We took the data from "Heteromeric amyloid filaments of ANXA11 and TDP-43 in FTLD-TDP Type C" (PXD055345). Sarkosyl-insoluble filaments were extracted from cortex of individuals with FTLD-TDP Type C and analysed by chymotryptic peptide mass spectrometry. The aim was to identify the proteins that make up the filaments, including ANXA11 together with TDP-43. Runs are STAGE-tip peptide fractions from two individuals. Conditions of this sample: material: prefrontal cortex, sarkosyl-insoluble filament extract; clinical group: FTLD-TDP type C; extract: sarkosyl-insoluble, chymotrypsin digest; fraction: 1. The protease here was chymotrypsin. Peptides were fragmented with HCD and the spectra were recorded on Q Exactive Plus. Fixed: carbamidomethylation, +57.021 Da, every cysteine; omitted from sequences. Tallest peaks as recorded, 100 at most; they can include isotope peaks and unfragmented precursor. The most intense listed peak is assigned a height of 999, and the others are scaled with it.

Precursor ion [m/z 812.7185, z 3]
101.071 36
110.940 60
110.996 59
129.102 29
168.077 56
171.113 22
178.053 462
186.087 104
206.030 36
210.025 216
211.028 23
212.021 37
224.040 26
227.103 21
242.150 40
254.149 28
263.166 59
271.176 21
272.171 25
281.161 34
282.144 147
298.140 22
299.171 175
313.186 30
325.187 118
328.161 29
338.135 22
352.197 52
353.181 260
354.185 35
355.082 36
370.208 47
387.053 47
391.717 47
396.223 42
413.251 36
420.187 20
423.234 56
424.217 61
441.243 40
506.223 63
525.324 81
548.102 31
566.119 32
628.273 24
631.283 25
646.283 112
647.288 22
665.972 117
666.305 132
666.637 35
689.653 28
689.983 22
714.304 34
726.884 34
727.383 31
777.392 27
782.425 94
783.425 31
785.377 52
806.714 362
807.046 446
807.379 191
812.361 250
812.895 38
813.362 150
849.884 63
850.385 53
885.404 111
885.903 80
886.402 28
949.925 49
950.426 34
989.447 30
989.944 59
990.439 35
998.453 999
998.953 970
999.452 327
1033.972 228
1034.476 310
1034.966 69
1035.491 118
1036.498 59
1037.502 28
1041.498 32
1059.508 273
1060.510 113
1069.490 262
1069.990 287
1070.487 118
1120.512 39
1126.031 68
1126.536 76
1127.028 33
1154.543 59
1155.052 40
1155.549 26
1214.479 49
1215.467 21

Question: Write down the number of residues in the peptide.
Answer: 22 residues.

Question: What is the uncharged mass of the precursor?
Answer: 2435.134 Da. Working: subtract the proton mass 1.00728 from the m/z, then multiply by 3.

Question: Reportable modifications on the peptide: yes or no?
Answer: Nope.

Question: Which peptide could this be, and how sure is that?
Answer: QGLAAPEAGTQEEQEDQEPRPR - 0.99

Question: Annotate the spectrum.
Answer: 101.071 a1, 168.077 b2-H2O, 171.113 int. GL, 186.087 b2, 227.103 int. PE, 242.150 int. GLA, 263.166 y4++, 271.176 a3, 272.171 y2, 281.161 b3-H2O, 282.144 b3-NH3, 298.140 int. APE, 299.171 b3, 313.186 int. GLAA, 352.197 b4-H2O, 353.181 b4-NH3, 354.185 b4-NH3 isotope, 370.208 b4, 391.717 y6++, 413.251 a5, 423.234 b5-H2O, 424.217 b5-NH3, 441.243 b5, 525.324 y4, 777.392 b9-H2O, 782.425 y6, 783.425 y6 isotope, 806.714 precursor-H2O+++, 807.046 precursor-H2O+++ isotope, 807.379 precursor-H2O+++ 2nd isotope, 849.884 y14++, 850.385 y14++ isotope, 885.404 y15++, 885.903 y15++ isotope, 886.402 y15++ 2nd isotope, 949.925 y16++, 950.426 y16++ isotope, 989.447 y17-H2O++, 989.944 y17-NH3++, 990.439 y17-NH3++ isotope, 998.453 y17++, 998.953 y17++ isotope, 999.452 y17++ 2nd isotope, 1033.972 y18++, 1034.476 y18++ isotope, 1069.490 y19++, 1069.990 y19++ isotope, 1070.487 y19++ 2nd isotope, 1126.031 y20++, 1126.536 y20++ isotope, 1127.028 y20++ 2nd isotope, 1154.543 y9, 1155.549 y9 isotope

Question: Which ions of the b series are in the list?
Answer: b2, b3, b4 and b5.

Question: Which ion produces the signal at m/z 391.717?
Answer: Peak at m/z 391.717, assigned y6++: the last 6 residues (QEPRPR), charge 2+.

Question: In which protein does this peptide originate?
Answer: Cytosolic endo-beta-N-acetylglucosaminidase (ENGASE, Q8NFI3), residues 21 to 42.